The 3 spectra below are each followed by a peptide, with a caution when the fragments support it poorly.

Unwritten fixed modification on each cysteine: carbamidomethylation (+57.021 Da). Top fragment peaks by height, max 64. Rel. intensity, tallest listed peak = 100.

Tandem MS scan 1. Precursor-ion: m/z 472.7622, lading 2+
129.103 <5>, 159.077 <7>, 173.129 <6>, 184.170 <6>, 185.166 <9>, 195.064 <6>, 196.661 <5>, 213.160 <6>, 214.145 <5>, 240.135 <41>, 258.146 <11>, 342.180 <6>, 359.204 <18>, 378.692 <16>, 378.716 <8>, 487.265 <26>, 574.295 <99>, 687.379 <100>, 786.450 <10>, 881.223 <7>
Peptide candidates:
1. ASVLSQSPR | 0.99
Modified residues: none
Theoretical neutral mass: 943.5087 Da
Mass error: +1.2 ppm
Protein match: Uncharacterized protein C7orf57 (C7orf57, Q8NEG2)
Protein positions: 244-252
Species: Homo sapiens
Identified fragments:
- y3, 359.204
- y4, 487.265
- y5, 574.295
- y6, 687.379
- y7, 786.450
- b2, 159.077
- b3, 258.146
- y3-NH3, 342.180
- b3-H2O, 240.135
- int. VL-CO, 185.166
- int. VL, 213.160

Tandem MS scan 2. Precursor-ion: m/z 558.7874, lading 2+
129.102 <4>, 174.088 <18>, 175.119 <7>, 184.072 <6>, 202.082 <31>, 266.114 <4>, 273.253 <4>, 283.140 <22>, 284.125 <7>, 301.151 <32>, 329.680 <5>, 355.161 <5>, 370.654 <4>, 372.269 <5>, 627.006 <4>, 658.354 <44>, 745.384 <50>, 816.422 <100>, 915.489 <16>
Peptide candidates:
1. NSVASPTSPTR | 0.99
Modified residues: none
Theoretical neutral mass: 1115.5571 Da
Mass error: +2.8 ppm
Protein match: Coiled-coil domain-containing protein 120 (CCDC120, Q96HB5)
Protein positions: 279-289
Species: Homo sapiens
Identified fragments:
- y1, 175.119
- y6, 658.354
- y6^2+, 329.680
- y7, 745.384
- y8, 816.422
- y9, 915.489
- b2, 202.082
- b3, 301.151
- b2-H2O, 184.072
- b3-H2O, 283.140
- b3-NH3, 284.125
- b4-NH3, 355.161
- a2, 174.088

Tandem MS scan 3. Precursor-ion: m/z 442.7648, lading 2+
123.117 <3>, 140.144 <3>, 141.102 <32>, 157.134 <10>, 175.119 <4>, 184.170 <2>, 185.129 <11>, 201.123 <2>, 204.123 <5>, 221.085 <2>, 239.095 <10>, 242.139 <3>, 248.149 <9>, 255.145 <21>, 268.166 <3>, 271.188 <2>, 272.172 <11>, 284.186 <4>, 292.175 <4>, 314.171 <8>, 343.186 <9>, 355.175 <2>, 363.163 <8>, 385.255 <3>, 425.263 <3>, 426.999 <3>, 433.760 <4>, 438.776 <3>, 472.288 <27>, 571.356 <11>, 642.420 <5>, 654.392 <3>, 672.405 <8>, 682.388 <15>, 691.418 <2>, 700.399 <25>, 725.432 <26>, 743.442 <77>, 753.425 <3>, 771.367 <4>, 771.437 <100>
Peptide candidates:
1. LADILSPR | 0.80
Identified fragments:
- y1, 175.119
- y2, 272.172
- y4, 472.288
- y6, 700.399
- y7, 771.437
- b2, 185.129
- y2-NH3, 255.145
- y5-H2O^2+, 284.186
- y6-H2O, 682.388
- y7-H2O, 753.425
- a2, 157.134
- prec-H2O^2+, 433.760
- int. LS, 201.123

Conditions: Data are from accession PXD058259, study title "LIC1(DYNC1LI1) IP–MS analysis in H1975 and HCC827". The sample was taken from Homo sapiens. Non-denaturing lysis with protease/phosphatase inhibitors; anti-V5 IP of V5-DYNC1LI1 (vs IgG) on Protein A/G magnetic beads; 10% SDS-PAGE, in-gel digestion, LC-MS/MS on LCQ Classic. Proteolysis was carried out with trypsin. The technique used to fragment the peptides was HCD.